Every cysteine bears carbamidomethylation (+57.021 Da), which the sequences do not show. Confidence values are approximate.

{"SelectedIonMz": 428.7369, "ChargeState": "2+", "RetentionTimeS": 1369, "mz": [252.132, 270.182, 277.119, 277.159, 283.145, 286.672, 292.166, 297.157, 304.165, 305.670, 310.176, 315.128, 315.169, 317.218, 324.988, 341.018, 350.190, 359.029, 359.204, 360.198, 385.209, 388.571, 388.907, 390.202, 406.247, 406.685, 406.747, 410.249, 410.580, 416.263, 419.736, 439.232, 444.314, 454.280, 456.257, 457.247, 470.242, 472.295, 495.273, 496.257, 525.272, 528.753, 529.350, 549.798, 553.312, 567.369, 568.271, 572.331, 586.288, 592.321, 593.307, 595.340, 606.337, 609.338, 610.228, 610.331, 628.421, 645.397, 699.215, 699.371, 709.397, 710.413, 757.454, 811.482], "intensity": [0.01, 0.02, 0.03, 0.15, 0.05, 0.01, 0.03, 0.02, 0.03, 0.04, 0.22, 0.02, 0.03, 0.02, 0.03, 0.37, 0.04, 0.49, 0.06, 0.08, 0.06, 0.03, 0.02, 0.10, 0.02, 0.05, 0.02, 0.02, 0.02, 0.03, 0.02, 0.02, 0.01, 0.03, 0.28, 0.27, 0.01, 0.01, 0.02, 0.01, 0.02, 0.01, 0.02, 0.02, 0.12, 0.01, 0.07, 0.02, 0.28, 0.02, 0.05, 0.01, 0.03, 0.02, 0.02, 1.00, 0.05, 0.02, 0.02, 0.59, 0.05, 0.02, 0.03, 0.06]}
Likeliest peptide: FVGPPPSR (99%)
Calculated monoisotopic mass: 855.4603 Da
Precursor mass error: -1.2 ppm
Cleavages seen: 5 of 7
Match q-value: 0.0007
Measured neutral mass: 855.459 Da
Order not fixed by the main ion series: P6-R8
Fragment matches: [(610.331, "y6+"), (456.257, "y4+"), (277.159, "y5++"), (553.312, "y5+"), (359.204, "y3+"), (709.397, "y7+"), (593.307, "y6-NH3+"), (305.670, "y6++"), (292.166, "internal-PPP"), (304.165, "b3+"), (439.232, "y4-NH3+"), (297.157, "y6-NH3++"), (419.736, "precursor-H2O++"), (592.321, "y6-H2O+"), (252.132, "internal-GPP")]

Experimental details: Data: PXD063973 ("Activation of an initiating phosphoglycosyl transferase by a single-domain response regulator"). The sample originates from Myxococcus xanthus DK 1622. Experimental condition: strain: DK1622 background; material: cells. Protease for the digest: trypsin. Instrument = Orbitrap Exploris 480; fragmentation = HCD.